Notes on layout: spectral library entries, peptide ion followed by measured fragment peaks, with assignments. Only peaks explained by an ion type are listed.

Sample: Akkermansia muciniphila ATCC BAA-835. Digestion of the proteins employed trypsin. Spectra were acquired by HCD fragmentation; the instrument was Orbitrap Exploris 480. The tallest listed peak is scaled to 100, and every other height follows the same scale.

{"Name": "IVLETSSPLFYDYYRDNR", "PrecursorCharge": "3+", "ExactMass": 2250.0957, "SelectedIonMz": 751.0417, "mz": [120.081, 175.119, 185.165, 213.159, 289.162, 761.362, 804.879, 805.377, 809.447, 848.392, 886.420, 898.918, 954.430, 963.438, 1011.471, 1019.982], "rel": [25, 32, 84, 59, 51, 28, 15, 18, 13, 31, 17, 65, 14, 52, 13, 100], "ion": ["immonium F", "y1", "a2", "b2", "y2", "y11(2+)", "y12(2+)", "y12(2+)+i", "b8-H2O", "y13(2+)", "y6", "y14(2+)", "y15-H2O(2+)", "y15(2+)", "y16-NH3(2+)", "y16(2+)"]}
Probability: 0.99

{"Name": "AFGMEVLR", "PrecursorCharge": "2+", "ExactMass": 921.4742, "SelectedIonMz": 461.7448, "mz": [104.053, 120.081, 161.074, 175.119, 177.102, 189.069, 191.118, 205.097, 219.113, 271.176, 276.134, 288.204, 318.111, 370.245, 387.271, 417.178, 426.226, 516.314, 647.354, 687.351, 704.375, 851.443], "rel": [2, 43, 1, 5, 1, 1, 44, 2, 9, 2, 7, 2, 2, 1, 7, 2, 2, 17, 12, 1, 100, 5], "ion": ["immonium M", "immonium F", "GM-CO internal", "y1", "FG-CO internal", "GM internal", "a2", "FG internal", "b2", "y2-NH3", "b3", "y2", "GME internal", "y3-NH3", "y3", "GMEV internal", "y7(2+)", "y4", "y5", "y6-NH3", "y6", "y7"]}
Probability: 0.99

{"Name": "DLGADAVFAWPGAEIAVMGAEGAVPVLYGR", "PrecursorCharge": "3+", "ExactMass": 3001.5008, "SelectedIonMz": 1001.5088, "mz": [120.080, 159.091, 197.129, 201.124, 232.141, 258.108, 286.140, 355.161, 357.178, 395.204, 468.243, 472.201, 508.289, 539.282, 543.239, 624.302, 642.309, 704.409, 771.366, 789.378, 803.478, 842.407, 860.415, 874.516, 931.537, 979.019, 1028.487, 1046.496, 1060.576, 1131.614, 1188.638, 1319.679, 1400.651], "rel": [5, 5, 4, 4, 12, 4, 8, 18, 8, 10, 9, 7, 10, 16, 19, 5, 29, 100, 4, 11, 27, 7, 23, 19, 66, 7, 6, 28, 29, 16, 53, 23, 10], "ion": ["immonium F", "immonium W", "VP internal", "a2", "y2", "ADA internal", "b3", "PGAE internal", "b4", "y3", "PGAEI internal", "b5", "y4", "PGAEIA internal", "b6", "b7-H2O", "b7", "y6", "b8-H2O", "b8", "y7", "b9-H2O", "b9", "y8", "y9", "y20(2+)", "b10-H2O", "b10", "y10", "y11", "y12", "y13", "b14"]}
Probability: 0.99

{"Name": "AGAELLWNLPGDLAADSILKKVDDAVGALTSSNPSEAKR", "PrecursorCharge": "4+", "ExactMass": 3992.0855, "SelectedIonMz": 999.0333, "mz": [159.092, 175.119, 200.103, 200.139, 228.134, 258.108, 270.108, 300.171, 301.127, 311.135, 314.171, 329.145, 371.193, 397.208, 424.219, 442.230, 537.302, 555.314, 687.378, 713.399, 741.393, 801.422, 838.410, 855.448, 888.453, 919.492, 951.498, 968.520, 973.001, 1009.206, 1046.901, 1076.534, 1084.919, 1085.248, 1146.940, 1147.274, 1184.634, 1189.618, 1193.655, 1286.695, 1317.676, 1322.216, 1513.301], "rel": [9, 10, 9, 15, 6, 7, 8, 6, 25, 7, 7, 25, 11, 15, 9, 51, 6, 42, 25, 7, 17, 10, 10, 20, 14, 14, 8, 21, 6, 100, 24, 34, 17, 36, 26, 62, 9, 12, 8, 8, 18, 7, 37], "ion": ["immonium W", "y1", "b3", "AK internal", "NL internal", "GAE internal", "PGD internal", "LW internal", "WN internal", "b4-H2O", "AEL internal", "b4", "GAEL internal", "y11(3+)", "b5-H2O", "b5", "b6-H2O", "b6", "y6", "a7", "b7", "y7", "b8-NH3", "b8", "y8", "y27(3+)", "b9-NH3", "b9", "y19(2+)", "y30(3+)", "y31(3+)", "y10", "y32(3+)", "y32(3+)+i", "y33(3+)", "y33(3+)+i", "y34(3+)", "y11", "y23(2+)", "y25(2+)", "y13", "y26(2+)", "y30(2+)"]}
Probability: 0.99